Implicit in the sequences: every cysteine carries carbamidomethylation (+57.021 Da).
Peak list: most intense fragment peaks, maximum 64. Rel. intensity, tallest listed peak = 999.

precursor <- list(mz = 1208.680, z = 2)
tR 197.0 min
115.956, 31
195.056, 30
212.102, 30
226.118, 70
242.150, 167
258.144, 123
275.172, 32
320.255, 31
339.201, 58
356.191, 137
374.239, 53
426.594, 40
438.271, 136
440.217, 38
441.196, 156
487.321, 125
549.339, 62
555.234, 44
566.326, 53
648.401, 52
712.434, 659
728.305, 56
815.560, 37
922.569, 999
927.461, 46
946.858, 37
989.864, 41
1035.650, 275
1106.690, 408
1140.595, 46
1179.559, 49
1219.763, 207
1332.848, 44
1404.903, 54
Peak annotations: 212.102: int. NP; 226.118: int. PQ; 242.150: b2; 258.144: y2-NH3; 275.172: y2; 339.201: int. LPQ; 356.191: b3; 374.239: y3; 438.271: int. PQLV; 441.196: int. PDLD; 487.321: y4; 549.339: int. PLPQL; 566.326: int. PQLVQ; 648.401: int. PLPQLV; 712.434: y6; 922.569: y8; 1035.650: y9; 1106.690: y10; 1179.559: b11-NH3; 1219.763: y11; 1332.848: y12
Putative IDs:
1) LQNPDLDSEALLALPLPQLVQK with an M+1 precursor, 90%
PTMs: none; Formula: C109H183N27O34; Monoisotopic mass: 2414.3421 Da; Matched intensity: 88%; Cleavages seen: 11 of 21; Protein: Fatty-acid amide hydrolase 1 (FAAH, O00519); Position in protein: 64-85; Order not fixed by the main ion series: L1-Q2, P4-A10, P15-L16, P17-Q18, Q21-K22

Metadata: The sample under study is from Homo sapiens. Experimental condition: material: prostate tissue, FFPE radical prostatectomy; method: Super-SILAC spike-in standard, Q Exactive; extract: whole cell protein extract, FASP digest, SAX fractionation. The digest was prepared with trypsin. Fragmentation = HCD.